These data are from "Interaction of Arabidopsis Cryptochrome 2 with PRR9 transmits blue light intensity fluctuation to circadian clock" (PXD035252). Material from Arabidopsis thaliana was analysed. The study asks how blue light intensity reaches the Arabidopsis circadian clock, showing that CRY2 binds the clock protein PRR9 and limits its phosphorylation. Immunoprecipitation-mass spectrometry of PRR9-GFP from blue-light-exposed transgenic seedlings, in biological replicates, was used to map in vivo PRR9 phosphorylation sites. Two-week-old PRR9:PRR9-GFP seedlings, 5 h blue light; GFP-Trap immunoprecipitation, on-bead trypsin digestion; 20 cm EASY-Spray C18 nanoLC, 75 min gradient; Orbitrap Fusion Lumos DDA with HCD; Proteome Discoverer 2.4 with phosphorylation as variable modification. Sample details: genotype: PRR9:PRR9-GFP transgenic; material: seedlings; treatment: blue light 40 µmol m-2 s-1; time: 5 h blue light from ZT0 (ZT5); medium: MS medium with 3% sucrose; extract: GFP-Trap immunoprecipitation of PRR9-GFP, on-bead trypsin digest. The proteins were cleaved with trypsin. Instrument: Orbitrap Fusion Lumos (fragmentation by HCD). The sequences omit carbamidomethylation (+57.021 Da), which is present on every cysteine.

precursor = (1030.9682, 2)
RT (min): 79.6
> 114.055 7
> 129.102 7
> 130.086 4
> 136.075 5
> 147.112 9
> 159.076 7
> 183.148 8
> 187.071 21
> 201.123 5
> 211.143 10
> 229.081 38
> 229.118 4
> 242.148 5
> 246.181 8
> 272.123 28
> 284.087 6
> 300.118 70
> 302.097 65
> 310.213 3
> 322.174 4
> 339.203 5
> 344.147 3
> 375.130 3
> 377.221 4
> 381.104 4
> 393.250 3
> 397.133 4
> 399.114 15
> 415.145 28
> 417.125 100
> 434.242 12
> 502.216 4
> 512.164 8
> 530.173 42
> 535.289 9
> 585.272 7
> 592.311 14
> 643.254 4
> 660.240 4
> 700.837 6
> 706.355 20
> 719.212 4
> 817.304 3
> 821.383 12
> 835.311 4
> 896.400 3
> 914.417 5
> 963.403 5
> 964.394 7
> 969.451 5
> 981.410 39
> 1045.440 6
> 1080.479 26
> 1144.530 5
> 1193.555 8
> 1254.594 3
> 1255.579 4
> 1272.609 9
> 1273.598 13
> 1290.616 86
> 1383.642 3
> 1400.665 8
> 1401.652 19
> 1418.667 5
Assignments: 147.112 y_1, 246.181 y_2, 377.221 y_3, 434.242 y_4, 535.289 y_5, 592.311 y_6, 706.355 y_7, 821.383 y_8, 981.410 y_9, 1080.479 y_10, 1193.555 y_11, 1290.616 y_12, 1418.667 y_13, 114.055 b_1, 229.081 b_2, 300.118 b_3, 415.145 b_4, 530.173 b_5, 643.254 b_6, 129.102 y_1-H2O, 130.086 y_1-NH3, 963.403 y_9-H2O, 1272.609 y_12-H2O, 1273.598 y_12-NH3, 1400.665 y_13-H2O, 1401.652 y_13-NH3, 700.837 y_13-H2O^2, 397.133 b_4-H2O, 512.164 b_5-H2O, 272.123 a_3, 159.076 int(GT), 183.148 int(PI-CO), 187.071 int(DA), 201.123 int(DI-CO), 211.143 int(PI), 229.118 int(DI), 242.148 int(IQ), 302.097 int(DAD), 310.213 int(PIV), 339.203 int(IQP), 344.147 int(DDI), 375.130 int(VCD), 417.125 int(DADD), 585.272 int(PIVCD)
Interpretation: (+42.01)-ADADDIQPIVCDNGTGMVK - 0.85; else anything else - 0.15
Modifications: acetylation on the N-terminus
Matched intensity: 89%